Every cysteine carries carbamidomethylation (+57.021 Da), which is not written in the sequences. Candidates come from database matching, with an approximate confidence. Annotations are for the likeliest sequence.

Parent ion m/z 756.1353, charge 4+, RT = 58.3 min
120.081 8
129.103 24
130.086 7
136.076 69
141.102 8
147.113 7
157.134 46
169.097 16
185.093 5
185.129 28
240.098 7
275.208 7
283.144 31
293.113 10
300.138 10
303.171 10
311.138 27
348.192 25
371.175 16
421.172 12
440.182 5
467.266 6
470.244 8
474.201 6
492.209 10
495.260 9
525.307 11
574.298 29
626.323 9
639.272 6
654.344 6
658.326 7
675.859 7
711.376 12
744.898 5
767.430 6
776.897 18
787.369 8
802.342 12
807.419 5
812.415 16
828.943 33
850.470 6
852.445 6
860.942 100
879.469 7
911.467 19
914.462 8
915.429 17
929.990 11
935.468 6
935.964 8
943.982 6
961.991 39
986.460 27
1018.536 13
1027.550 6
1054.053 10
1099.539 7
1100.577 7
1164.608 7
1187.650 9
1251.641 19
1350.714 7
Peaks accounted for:
147.11 → y1
275.21 → y2
525.31 → y4
654.34 → y5
767.43 → y6
914.46 → y7
1027.55 → y8
1164.61 → y9
1251.64 → y10
626.32 → y10²⁺
1350.71 → y11
675.86 → y11²⁺
711.38 → y12²⁺
776.90 → y13²⁺
812.42 → y14²⁺
860.94 → y15²⁺
574.30 → y15³⁺
911.47 → y16²⁺
961.99 → y17²⁺
1018.54 → y18²⁺
1054.05 → y19²⁺
185.13 → b2
348.19 → b3
495.26 → b4
658.33 → b5
787.37 → b6
915.43 → b7
986.46 → b8
1099.54 → b9
129.10 → y1-H2O
130.09 → y1-NH3
850.47 → y7-CH4SO
1187.65 → y10-CH4SO
744.90 → y13-CH4SO²⁺
828.94 → y15-CH4SO²⁺
879.47 → y16-CH4SO²⁺
929.99 → y17-CH4SO²⁺
157.13 → a2
467.27 → a4
141.10 → int PA-CO
169.10 → int PA
283.14 → int YF-CO
293.11 → int YE
300.14 → int PAM
311.14 → int YF
371.18 → int PAMA
421.17 → int YEQ
440.18 → int FYE
470.24 → int PAMAV
474.20 → int YFY
492.21 → int YEQA
120.08 → F immonium
136.08 → Y immonium
Top hit: ALYFYEQAITTPAMAVSHIM(ox)LESYKK (confident)
Modified residues: oxidation on M20; Formula: C139H213N31O40S2; Theoretical neutral mass: 3020.5028 Da; Precursor mass error: +3.1 ppm; Explained intensity: 92%; Organism: Homo sapiens; Precursor neutral mass: 3020.512 Da; Order not shown by the fragments: A1-L2, S23-Y24

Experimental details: Origin (species): Homo sapiens. Cleavage enzyme: trypsin. Peptides were fragmented with HCD.